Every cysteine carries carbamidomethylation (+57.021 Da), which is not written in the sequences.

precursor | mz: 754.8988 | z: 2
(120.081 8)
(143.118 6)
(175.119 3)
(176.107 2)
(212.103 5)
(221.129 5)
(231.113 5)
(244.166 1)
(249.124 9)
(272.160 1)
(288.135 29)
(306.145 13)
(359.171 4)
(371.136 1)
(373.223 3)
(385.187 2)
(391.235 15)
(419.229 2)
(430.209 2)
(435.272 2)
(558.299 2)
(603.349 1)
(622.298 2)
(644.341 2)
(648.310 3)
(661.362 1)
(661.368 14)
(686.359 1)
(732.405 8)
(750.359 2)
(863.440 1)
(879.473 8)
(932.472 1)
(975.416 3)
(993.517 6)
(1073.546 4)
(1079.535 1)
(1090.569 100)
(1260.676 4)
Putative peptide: FTGIPNFAPELFR
Conf.: secure, 99%
Molecular formula: C73H105N17O18 | Monoisotopic mass: 1507.7823 Da | Mass error: +0.5 ppm | Intensity explained: 88% | Bond coverage: 9 of 12 | Precursor neutral mass: 1507.783 Da | Order not shown by the fragments: F1-T2, P9-E10, L11-F12
Interpreted peaks: {"120.081": "immonium F", "175.119": "y1", "212.103": "int PN", "221.129": "a2", "231.113": "b2-H2O", "249.124": "b2", "272.160": "int TGI", "288.135": "b3-H2O", "306.145": "b3", "359.171": "int PNF", "391.235": "a4", "419.229": "b4", "430.209": "int PNFA", "435.272": "y3", "644.341": "y5-NH3", "661.368": "y5", "732.405": "y6", "879.473": "y7", "993.517": "y8", "1073.546": "y9-NH3", "1090.569": "y9", "1260.676": "y11"}

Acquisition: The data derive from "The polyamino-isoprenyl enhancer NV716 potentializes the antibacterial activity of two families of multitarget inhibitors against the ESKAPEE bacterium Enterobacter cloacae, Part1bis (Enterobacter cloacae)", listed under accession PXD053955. Origin (species): Enterobacter cloacae. Proteolysis: trypsin. Acquisition instrument: Q Exactive Plus. Note that fragments of known charge are reported as if singly charged.